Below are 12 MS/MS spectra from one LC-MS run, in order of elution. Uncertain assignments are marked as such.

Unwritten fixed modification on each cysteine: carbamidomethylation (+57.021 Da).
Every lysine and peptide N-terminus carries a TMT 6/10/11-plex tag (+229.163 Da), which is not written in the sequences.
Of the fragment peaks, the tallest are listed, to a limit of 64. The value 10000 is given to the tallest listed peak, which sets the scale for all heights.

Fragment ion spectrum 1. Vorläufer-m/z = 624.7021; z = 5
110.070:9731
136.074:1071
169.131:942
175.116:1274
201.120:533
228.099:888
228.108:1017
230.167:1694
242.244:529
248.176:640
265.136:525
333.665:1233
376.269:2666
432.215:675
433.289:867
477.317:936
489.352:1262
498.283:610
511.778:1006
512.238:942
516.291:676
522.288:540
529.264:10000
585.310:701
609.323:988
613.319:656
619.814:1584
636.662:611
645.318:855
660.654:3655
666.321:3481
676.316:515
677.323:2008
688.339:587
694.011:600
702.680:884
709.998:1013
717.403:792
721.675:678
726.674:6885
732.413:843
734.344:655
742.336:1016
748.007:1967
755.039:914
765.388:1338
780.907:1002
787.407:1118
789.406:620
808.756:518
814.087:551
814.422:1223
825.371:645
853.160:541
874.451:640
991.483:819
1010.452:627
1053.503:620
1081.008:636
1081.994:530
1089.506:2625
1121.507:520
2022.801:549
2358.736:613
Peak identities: 175.116: y1 +R, 432.215: y3 +QE, 529.264: y4 +P, 265.136: y4^2, 666.321: y5 +H, 333.665: y5^2, 765.388: y6 +V, 511.778: b6^2, 619.814: b8^2 +TD, 677.323: b9^2 +D, 734.344: b10^2 +N, 660.654: b15^3, 1121.507: b17^2 +M(ox)D, 748.007: b17^3, 512.238: y4-17, 732.413: b4-17, 201.120: internal TV, 110.070: imm H, 136.074: imm Y, 230.167: intact tag
Proposed sequence: RTVYLCTDDNLRGADM(ox)DIVHPQER (90%)
PTMs: oxidation on M16 | Share of listed intensity explained: 51% | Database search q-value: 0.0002 | Precursor neutral mass: 3118.474 Da

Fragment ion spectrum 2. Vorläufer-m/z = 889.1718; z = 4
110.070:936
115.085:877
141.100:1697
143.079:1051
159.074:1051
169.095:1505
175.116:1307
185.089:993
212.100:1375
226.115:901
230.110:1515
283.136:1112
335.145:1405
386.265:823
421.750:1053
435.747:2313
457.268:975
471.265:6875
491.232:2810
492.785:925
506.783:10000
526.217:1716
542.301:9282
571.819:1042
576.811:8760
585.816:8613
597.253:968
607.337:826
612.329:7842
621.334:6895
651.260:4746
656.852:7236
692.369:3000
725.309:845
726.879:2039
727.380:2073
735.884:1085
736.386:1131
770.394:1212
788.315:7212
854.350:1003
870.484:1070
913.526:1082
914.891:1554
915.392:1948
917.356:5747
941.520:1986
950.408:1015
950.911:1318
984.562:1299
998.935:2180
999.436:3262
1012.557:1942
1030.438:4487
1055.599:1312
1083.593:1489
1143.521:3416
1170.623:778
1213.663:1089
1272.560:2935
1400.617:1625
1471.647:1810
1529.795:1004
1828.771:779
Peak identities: 175.116: y1 +R, 335.145: y2 +C, 491.232: y4 +GV, 651.260: y5 +C, 788.315: y6 +H, 917.356: y7 +E, 1030.438: y8 +L, 1143.521: y9 +L, 1272.560: y10 +E, 1400.617: y11 +Q, 1471.647: y12 +A, 1828.771: y17, 914.891: y17^2, 950.408: y18^2 +A, 998.935: y19^2 +P, 386.265: b1 +R, 870.484: b7, 435.747: b7^2, 941.520: b8 +A, 471.265: b8^2, 1012.557: b9 +A, 506.783: b9^2, 1083.593: b10 +A, 542.301: b10^2, 1170.623: b11 +S, 585.816: b11^2, 621.334: b12^2 +A, 656.852: b13^2 +A, 692.369: b14^2 +A, 735.884: b15^2 +S, 576.811: b11-18^2, 612.329: b12-18^2, 726.879: b15-18^2, 770.394: b16-18^2, 913.526: a8, 984.562: a9, 1055.599: a10, 115.085: internal AA-28, 141.100: internal PA-28, 143.079: internal AA, 159.074: internal AS, 169.095: internal PA, 185.089: internal SP, 212.100: internal AAS-18, 226.115: internal PAG, 230.110: internal AAS, 283.136: internal PAGG, 110.070: imm H, 727.380: b15-18^2 iso1, 736.386: b15^2 iso1, 915.392: y17^2 iso1, 950.911: y18^2 iso1, 999.436: y19^2 iso1
Proposed sequence: RPAASSAAAASAAASSPAGGGGEAQELLEHCGVCR (99%)
PTMs: only the fixed ones | Share of listed intensity explained: 93% | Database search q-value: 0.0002 | From protein: Transcription intermediary factor 1-beta (Trim28, Q62318) | Precursor neutral mass: 3552.658 Da

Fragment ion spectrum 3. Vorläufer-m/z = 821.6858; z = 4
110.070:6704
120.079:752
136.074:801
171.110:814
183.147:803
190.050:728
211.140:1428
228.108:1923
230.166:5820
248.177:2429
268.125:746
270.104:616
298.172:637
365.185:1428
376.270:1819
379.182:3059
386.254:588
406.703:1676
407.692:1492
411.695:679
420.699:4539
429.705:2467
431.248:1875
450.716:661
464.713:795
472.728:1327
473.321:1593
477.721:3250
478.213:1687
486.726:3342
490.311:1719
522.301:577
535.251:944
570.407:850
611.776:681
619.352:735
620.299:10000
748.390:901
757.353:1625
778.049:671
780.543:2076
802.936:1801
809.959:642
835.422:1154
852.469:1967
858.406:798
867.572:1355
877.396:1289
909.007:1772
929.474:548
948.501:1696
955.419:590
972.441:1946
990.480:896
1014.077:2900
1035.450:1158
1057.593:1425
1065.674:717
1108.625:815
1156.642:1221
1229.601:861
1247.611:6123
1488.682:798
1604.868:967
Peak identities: 376.270: y1 +K, 490.311: y2 +N, 619.352: y3 +E, 748.390: y4 +E, 835.422: y5 +S, 948.501: y6 +L, 1247.611: y9 +PSD, 1604.868: y10 +K, 802.936: y10^2, 852.469: y11^2 +V, 909.007: y12^2 +L, 1014.077: y14^2 +PL, 1057.593: y15^2 +S, 1156.642: y17^2 +PT, 620.299: b4, 757.353: b5 +H, 379.182: b5^2, 858.406: b6 +T, 429.705: b6^2, 972.441: b7 +N, 486.726: b7^2, 535.251: b8^2 +P, 1229.601: y9-18, 420.699: b6-18^2, 955.419: b7-17, 477.721: b7-18^2, 478.213: b7-17^2, 183.147: internal PL-28, 211.140: internal PL, 298.172: internal SPL, 570.407: internal LVK, 780.543: internal PLLVK, 110.070: imm H, 230.166: intact tag
Proposed sequence: TSSDHTNPTSPLLVKPSDLSEENK (99%)
PTMs: only the fixed ones | Share of listed intensity explained: 72% | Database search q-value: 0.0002 | From protein: RalBP1-associated Eps domain-containing protein 1 (Reps1, O54916) | Precursor neutral mass: 3282.714 Da

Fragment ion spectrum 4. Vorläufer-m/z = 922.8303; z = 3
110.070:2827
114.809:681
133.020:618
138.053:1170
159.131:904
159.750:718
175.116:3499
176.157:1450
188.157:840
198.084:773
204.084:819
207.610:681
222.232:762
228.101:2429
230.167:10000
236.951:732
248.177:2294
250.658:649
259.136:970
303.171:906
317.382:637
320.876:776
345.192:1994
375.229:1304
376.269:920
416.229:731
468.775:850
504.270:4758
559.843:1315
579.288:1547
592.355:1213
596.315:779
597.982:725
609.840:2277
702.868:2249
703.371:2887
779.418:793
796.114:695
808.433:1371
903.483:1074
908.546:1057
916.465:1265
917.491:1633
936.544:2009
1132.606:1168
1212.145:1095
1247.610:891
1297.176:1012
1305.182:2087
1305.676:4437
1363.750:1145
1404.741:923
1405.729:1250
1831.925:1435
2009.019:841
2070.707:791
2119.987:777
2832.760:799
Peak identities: 175.116: y1 +R, 375.229: y3 +VT, 504.270: y4 +E, 609.840: y8^2, 1404.741: y10 +AD, 702.868: y10^2, 345.192: b1 +D, 416.229: b2 +A, 579.288: b3 +Y, 936.544: b4 +K, 468.775: b4^2, 259.136: y2-17, 908.546: a4, 592.355: internal AYK, 230.167: intact tag, 703.371: y10^2 iso1
Proposed sequence: DAYKPITDADKIEDEVTR (99%)
PTMs: only the fixed ones | Share of listed intensity explained: 44% | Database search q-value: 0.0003 | From protein: Dystonin (Dst, Q91ZU6) | Precursor neutral mass: 2765.469 Da

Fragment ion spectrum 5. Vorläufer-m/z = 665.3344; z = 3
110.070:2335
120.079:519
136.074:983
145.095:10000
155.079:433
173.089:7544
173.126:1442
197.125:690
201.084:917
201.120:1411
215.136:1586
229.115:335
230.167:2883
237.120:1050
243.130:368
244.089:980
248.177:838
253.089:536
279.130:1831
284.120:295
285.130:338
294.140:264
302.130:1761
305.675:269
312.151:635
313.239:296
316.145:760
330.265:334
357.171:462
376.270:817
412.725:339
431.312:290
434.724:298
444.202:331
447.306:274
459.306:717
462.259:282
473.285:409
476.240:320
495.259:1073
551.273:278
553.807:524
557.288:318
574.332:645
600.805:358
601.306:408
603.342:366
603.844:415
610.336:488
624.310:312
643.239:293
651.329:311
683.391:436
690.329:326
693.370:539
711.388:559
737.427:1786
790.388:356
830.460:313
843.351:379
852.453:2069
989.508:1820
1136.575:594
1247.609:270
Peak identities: 989.508: y8, 495.259: y8^2, 651.329: y11^2 +NTP, 693.370: b4, 1136.575: b8, 790.388: b5-17, 136.074: imm Y
Proposed sequence: QAYTNTPMVDNELLR (40%)
Precursor neutral mass: 1992.981 Da

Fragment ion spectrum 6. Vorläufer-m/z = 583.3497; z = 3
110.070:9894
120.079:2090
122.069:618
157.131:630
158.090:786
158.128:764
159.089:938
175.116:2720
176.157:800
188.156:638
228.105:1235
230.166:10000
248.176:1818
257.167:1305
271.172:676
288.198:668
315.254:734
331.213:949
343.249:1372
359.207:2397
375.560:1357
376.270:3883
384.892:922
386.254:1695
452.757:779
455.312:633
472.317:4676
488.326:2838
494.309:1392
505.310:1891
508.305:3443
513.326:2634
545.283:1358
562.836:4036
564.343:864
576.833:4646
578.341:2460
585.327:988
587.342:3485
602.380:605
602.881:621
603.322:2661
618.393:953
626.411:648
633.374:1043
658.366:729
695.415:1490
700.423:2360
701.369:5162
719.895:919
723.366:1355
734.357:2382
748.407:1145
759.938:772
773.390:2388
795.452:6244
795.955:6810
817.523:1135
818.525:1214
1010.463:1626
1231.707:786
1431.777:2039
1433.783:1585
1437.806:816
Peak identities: 376.270: y1 +K, 505.310: y2 +E, 618.393: y3 +I, 488.326: y4^2 +K, 602.380: y6^2 +LD, 695.415: y7^2 +W, 359.207: b1 +E, 545.283: b2 +W, 658.366: b3 +L, 773.390: b4 +D, 331.213: a1, 159.089: imm W, 230.166: intact tag, 602.881: y6^2 iso1
Proposed sequence: EWLDKIEK (90%)
PTMs: only the fixed ones | Share of listed intensity explained: 23% | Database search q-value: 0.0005 | From protein: Spectrin beta chain, non-erythrocytic 1 (Sptbn1, Q62261) | Precursor neutral mass: 1747.027 Da
Probable co-eluting peptide: LGWDPKPGEGHLDALLR (4+, m/z 583.83): 175.116: y1, 288.198: y2, 472.317: y4, 587.342: y5, 700.423: y6, 701.369: b4

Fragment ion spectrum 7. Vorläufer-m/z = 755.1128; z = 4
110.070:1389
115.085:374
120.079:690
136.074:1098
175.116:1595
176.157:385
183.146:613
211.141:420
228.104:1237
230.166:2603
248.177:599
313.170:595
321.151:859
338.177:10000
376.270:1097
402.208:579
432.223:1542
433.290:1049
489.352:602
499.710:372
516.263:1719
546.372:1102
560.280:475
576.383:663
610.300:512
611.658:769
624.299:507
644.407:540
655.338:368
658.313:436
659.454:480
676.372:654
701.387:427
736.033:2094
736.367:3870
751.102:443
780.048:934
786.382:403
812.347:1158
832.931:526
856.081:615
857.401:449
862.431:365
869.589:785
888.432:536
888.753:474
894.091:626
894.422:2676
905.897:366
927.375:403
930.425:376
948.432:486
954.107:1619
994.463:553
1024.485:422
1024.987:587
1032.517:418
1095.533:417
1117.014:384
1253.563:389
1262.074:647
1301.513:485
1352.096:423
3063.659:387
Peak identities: 175.116: y1 +R, 338.177: y2 +Y, 812.347: y6, 927.375: y7 +D, 432.223: b2 +SD, 560.280: b3 +Q, 402.208: b5^2 +SR, 516.263: b7^2 +LD, 624.299: b9^2 +SE, 736.033: b15^3, 894.091: b19^3, 321.151: y2-17, 786.382: b5-17, 136.074: imm Y, 230.166: intact tag, 736.367: b15^3 iso1
Proposed sequence: SDQSRLDSELKNMQDMVEDYR (90%)
PTMs: only the fixed ones | Share of listed intensity explained: 49% | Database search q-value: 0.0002 | From protein: Keratin, type II cytoskeletal 1 (KRT1, P04264) | Precursor neutral mass: 3016.422 Da

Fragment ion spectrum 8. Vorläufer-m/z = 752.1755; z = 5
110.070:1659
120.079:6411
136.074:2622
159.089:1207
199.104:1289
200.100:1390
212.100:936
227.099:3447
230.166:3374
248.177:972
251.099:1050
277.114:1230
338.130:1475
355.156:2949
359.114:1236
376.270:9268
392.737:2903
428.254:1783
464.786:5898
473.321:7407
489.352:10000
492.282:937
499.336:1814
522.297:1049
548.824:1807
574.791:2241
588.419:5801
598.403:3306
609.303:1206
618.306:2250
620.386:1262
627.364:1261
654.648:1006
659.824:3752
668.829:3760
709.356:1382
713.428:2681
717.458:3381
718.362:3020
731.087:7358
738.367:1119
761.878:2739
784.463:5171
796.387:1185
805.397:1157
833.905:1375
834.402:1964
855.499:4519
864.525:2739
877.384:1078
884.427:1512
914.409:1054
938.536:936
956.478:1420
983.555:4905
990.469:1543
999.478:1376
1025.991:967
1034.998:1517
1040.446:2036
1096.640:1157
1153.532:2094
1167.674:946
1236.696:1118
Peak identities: 376.270: y1 +K, 489.352: y2 +I, 588.419: y3 +V, 717.458: y4 +E, 864.525: y5 +F, 574.791: b8^2, 618.306: b9^2 +S, 668.829: b10^2 +T, 718.362: b11^2 +V, 761.878: b12^2 +S, 805.397: b13^2 +S, 833.905: b14^2 +G, 884.427: b15^2 +T, 609.303: b9-18^2, 659.824: b10-18^2, 709.356: b11-18^2, 796.387: b13-18^2, 990.469: b17-17^2, 1025.991: b18-17^2, 199.104: internal PE-28, 227.099: internal PE, 277.114: internal FE, 355.156: internal PEQ, 359.114: internal QDD, 120.079: imm F, 230.166: intact tag, 834.402: b14^2 iso1
Proposed sequence: RCSVTSVESTVSSGTQTAIQDDPEQFEVIK (90%)
PTMs: only the fixed ones | Share of listed intensity explained: 50% | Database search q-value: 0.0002 | From protein: Brefeldin A-inhibited guanine nucleotide-exchange protein 2 (Arfgef2, A2A5R2) | Precursor neutral mass: 3755.841 Da

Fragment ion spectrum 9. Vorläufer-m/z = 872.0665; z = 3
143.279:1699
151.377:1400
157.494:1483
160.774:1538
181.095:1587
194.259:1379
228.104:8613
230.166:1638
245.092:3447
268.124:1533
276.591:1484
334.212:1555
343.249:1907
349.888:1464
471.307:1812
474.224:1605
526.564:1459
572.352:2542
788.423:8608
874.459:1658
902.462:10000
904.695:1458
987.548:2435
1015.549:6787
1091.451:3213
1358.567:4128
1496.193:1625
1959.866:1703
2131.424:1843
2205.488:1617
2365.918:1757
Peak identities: 343.249: b1 +L, 471.307: b2 +Q, 572.352: b3 +T, 788.423: b5 +TD, 902.462: b6 +N, 1015.549: b7 +L, 474.224: y4-64, 1091.451: y9-64, 987.548: a7, 230.166: intact tag
Proposed sequence: LQTTDNLLPM(ox)SPEEFDEM(ox)SR (90%)
PTMs: oxidation on M10 and oxidation on M18 | Share of listed intensity explained: 48% | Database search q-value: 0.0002 | From protein: Signal transducer and activator of transcription 1 (Stat1, P42225) | Precursor neutral mass: 2613.178 Da

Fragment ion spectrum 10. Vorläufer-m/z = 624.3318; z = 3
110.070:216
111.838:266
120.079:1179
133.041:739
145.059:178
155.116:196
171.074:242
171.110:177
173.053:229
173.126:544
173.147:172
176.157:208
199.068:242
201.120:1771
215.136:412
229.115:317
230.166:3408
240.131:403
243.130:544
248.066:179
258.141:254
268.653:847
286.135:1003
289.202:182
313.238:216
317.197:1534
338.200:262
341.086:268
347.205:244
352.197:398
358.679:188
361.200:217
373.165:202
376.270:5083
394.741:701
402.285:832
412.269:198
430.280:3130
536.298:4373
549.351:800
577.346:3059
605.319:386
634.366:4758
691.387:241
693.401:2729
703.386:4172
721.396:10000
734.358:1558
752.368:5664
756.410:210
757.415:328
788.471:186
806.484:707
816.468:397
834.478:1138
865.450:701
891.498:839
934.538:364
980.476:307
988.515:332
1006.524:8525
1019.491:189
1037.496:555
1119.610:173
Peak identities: 376.270: y1 +K, 536.298: y2 +C, 268.653: y2^2, 752.368: y4 +ES, 865.450: y5 +I, 980.476: y6 +D, 1037.496: y7 +G, 317.197: b1 +S, 430.280: b2 +L, 577.346: b3 +F, 634.366: b4 +G, 721.396: b5 +S, 834.478: b6 +I, 891.498: b7 +G, 1006.524: b8 +D, 1119.610: b9 +I, 605.319: y3-18, 734.358: y4-18, 1019.491: y7-18, 412.269: b2-18, 703.386: b5-18, 816.468: b6-18, 988.515: b8-18, 289.202: a1, 402.285: a2, 549.351: a3, 693.401: a5, 806.484: a6, 145.059: internal GS, 171.110: internal IG, 173.053: internal GD, 173.126: internal SI-28, 201.120: internal SI, 215.136: internal IE-28, 229.115: internal DI, 240.131: internal GSI-18, 243.130: internal IE, 248.066: internal SC, 258.141: internal GSI, 286.135: internal IGD, 373.165: internal SIGD, 120.079: imm F, 133.041: imm C(cam), 230.166: intact tag
Proposed sequence: SLFGSIGDIESCK (99%)
PTMs: only the fixed ones | Share of listed intensity explained: 93% | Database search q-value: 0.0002 | From protein: ELAV-like protein 3 (Elavl3, Q60900) | Precursor neutral mass: 1869.974 Da

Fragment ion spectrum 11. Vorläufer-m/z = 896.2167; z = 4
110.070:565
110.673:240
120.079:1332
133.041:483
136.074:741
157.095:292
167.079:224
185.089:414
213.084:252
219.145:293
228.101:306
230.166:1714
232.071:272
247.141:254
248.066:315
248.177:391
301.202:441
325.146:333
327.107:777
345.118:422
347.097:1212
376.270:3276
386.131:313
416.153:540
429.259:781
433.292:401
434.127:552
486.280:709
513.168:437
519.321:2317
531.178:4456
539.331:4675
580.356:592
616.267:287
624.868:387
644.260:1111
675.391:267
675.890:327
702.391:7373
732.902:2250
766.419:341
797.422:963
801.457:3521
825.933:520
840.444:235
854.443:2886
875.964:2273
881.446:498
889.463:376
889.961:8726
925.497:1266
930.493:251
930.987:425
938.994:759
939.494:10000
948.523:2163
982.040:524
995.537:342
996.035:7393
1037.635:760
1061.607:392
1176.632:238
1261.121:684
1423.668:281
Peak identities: 376.270: y1 +K, 539.331: y2 +Y, 702.391: y3 +Y, 801.457: y4 +V, 948.523: y5 +F, 1061.607: y6 +L, 1176.632: y7 +D, 301.202: b1 +A, 429.259: b2 +Q, 486.280: b3 +G, 1037.635: b6 +PPK, 519.321: b6^2, 624.868: b8^2 +PN, 675.391: b9^2 +T, 732.902: b10^2 +D, 797.422: b11^2 +E, 825.933: b12^2 +G, 854.443: b13^2 +G, 889.961: b14^2 +A, 939.494: b15^2 +V, 996.035: b16^2 +L, 1261.121: b21^2, 881.446: b14-17^2, 930.493: b15-18^2, 930.987: b15-17^2, 157.095: internal PS-28, 167.079: internal PS-18, 185.089: internal PS, 219.145: internal FV-28, 232.071: internal CA, 247.141: internal FV, 248.066: internal SC, 327.107: internal PSC-18, 345.118: internal PSC, 347.097: internal CAD, 416.153: internal PSCA, 434.127: internal SCAD, 531.178: internal PSCAD, 644.260: internal PSCADL, 120.079: imm F, 133.041: imm C(cam), 136.074: imm Y, 230.166: intact tag, 675.890: b9^2 iso1
Proposed sequence: AQGPPKPNTDEGGAVLPSCADLFVYYK (99%)
PTMs: only the fixed ones | Share of listed intensity explained: 88% | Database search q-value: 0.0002 | From protein: Vacuolar protein sorting-associated protein 53 homolog (Vps53, Q8CCB4) | Precursor neutral mass: 3580.838 Da

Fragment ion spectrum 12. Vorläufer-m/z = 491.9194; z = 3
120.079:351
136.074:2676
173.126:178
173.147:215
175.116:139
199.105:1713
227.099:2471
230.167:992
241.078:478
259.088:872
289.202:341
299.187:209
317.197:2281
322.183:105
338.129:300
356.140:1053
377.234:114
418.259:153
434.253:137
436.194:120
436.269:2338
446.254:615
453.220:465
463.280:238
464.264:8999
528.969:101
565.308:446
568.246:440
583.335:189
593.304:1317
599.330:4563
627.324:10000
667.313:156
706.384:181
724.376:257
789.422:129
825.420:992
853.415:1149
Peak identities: 175.116: y1 +R, 322.183: y2 +F, 453.220: y3 +M, 568.246: y4 +D, 667.313: y5 +V, 377.234: b1 +F, 464.264: b2 +S, 593.304: b3 +E, 706.384: b4 +L, 436.194: y3-17, 446.254: b2-18, 789.422: b5-18, 436.269: a2, 565.308: a3, 120.079: imm F, 230.167: intact tag
Proposed sequence: FSELTVDMFR (99%)
PTMs: only the fixed ones | Share of listed intensity explained: 36% | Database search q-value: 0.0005 | From protein: Protein SCAI (Scai, Q8C8N2) | Precursor neutral mass: 1472.736 Da

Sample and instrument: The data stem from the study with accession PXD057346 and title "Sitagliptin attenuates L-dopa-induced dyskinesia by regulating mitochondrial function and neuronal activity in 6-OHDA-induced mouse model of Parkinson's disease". Sample origin: Mus musculus. Sample conditions: run type: fraction series; material: striatum; mixed conditions: vehicle + L-dopa and sitagliptin + L-dopa; fraction: fraction 09. For digestion, trypsin was used. Fragmentation by HCD; spectra measured on Orbitrap Exploris 240.